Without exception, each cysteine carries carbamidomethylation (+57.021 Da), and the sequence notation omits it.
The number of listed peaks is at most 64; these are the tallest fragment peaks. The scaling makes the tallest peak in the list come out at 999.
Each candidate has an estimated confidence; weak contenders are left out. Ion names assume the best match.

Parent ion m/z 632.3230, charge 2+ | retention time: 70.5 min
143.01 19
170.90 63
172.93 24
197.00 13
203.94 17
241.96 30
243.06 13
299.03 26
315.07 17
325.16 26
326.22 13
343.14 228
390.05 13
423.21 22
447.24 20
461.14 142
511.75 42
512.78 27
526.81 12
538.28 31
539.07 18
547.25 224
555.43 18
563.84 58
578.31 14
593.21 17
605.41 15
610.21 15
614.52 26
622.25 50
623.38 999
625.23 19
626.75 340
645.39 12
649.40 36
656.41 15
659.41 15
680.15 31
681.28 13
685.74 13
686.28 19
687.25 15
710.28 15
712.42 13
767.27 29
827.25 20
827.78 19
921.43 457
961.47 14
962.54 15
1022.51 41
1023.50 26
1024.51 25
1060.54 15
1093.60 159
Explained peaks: y9 (921.43), y9^2 (461.14), y10 (1022.51), y10^2 (511.75), y11 (1093.60), y11^2 (547.25), b2 (170.90), b3 (241.96), b4 (343.14), b4-H2O (325.16), b5-NH3 (423.21), p-H2O^2 (623.38), y10 iso1 (1023.50)
Putative peptide: AVATPDMMGSVGK, very high
Formula: C52H90N14O18S2; Monoisotopic mass: 1262.5999 Da; Precursor error: +25.0 ppm; Matched intensity: 68%; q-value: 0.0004; Protein: Large ribosomal subunit protein uL1 (rplA, S7UJI6); Position in protein: 114-126; Organism: Desulfococcus multivorans; Stretches of unproven order: A1-V2, P5-K13

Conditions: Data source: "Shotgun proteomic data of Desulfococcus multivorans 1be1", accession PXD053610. Species: Desulfococcus multivorans DSM 2059. Proteolytic enzyme: trypsin. Mass spectrometer used: Bruker Daltonics amaZon series. Fragments were measured at unit resolution, so match them within 0.5 m/z.